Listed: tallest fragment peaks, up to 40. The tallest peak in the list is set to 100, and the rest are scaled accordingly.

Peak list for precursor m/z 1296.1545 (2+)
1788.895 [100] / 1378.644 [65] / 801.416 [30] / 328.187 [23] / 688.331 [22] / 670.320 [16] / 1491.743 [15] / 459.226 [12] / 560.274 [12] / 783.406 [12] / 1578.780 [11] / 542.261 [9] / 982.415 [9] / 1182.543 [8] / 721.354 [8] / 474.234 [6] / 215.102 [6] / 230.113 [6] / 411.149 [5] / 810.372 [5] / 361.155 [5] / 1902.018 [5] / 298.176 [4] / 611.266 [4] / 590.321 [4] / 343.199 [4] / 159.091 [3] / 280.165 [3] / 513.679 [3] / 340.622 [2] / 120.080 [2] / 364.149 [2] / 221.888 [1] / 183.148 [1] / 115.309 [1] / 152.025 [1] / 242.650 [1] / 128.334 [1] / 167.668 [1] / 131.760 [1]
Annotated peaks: y3+ +SC[Methylthio]R at 411.15, y5+ +SI at 611.27, y7+ +QA at 810.37, y9+ +GD at 982.42, y11+ +SL at 1182.54, y13+ +PV at 1378.64, y14+ +L at 1491.74, y15+ +S at 1578.78, y17+ +PL at 1788.90, int. TQ at 230.11, int. PLS-H2O at 280.17, int. PLS at 298.18, int. MTQ at 361.16
Ranking:
* DILMTQTPLSLPVSLGDQASISC[Methylthio]R [fairly confident]
PTMs: methylthio (MMTS) blocking on C23 | Calculated mass: 2590.2805 Da | Mass error: +5.4 ppm | Share of listed intensity explained: 56% | Bond coverage: 9 of 23 | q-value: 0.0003 | Order taken from the database: D1-T7, P8-L9, P12-V13, S14-L15, G16-D17, Q18-A19, S20-I21, S22-R24

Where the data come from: Digestion was done with trypsin. The data come from LTQ Orbitrap Elite.